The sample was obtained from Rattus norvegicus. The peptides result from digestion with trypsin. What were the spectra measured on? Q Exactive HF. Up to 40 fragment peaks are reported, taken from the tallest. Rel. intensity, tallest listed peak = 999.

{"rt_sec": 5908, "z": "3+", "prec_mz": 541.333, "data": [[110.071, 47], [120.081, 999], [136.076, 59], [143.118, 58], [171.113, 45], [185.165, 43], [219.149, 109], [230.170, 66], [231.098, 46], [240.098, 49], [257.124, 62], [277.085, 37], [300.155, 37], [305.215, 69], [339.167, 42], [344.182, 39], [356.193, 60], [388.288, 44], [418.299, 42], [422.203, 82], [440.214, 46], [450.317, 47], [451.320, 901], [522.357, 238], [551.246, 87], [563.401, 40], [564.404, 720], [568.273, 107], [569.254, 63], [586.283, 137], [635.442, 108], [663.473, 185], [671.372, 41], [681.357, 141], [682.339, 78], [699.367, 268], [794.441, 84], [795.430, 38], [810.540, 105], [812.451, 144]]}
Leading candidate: QQVTEIIFVLK[TMTpro]
Reliability: 99%
Elemental formula: C70[13C]7H129N15[15N]2O20
Intensity explained: 79%
Bonds covered: 8 of 10
Protein match: Protein MON2 homolog (Mon2, D3ZCG3)
Residues: 1635-1645
Precursor neutral mass: 1620.977 Da
Labelled peaks:
451.32	y1+
564.40	y2+
663.47	y3+
810.54	y4+
257.12	b2+
356.19	b3+
586.28	b5+
699.37	b6+
812.45	b7+
240.10	b2-NH3+
339.17	b3-NH3+
440.21	b4-NH3+
568.27	b5-H2O+
569.25	b5-NH3+
681.36	b6-H2O+
682.34	b6-NH3+
794.44	b7-H2O+
795.43	b7-NH3+
671.37	a6+
231.10	internal-TE
344.18	internal-TEI
120.08	F immonium
305.22	tag ion